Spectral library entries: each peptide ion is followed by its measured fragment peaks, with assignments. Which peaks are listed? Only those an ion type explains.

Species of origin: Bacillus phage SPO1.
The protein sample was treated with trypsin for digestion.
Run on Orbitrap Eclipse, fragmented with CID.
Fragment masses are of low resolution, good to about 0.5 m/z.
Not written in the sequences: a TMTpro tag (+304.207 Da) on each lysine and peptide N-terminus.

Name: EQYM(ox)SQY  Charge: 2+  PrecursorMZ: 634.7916
m=292.0 i=2.9 = y2-H2O; m=310.0 i=5.6 = y2; m=379.9 i=4.3 = y3-NH3; m=397.0 i=11.7 = y3; m=434.1 i=3.5 = b1; m=544.1 i=100.0 = y4; m=625.4 i=20.0 = prec-H2O^2; m=725.1 i=12.7 = b3;
m=726.2 i=2.2 = b3+i; m=835.1 i=4.9 = y6; m=872.2 i=34.9 = b4
Confidence: high, 99%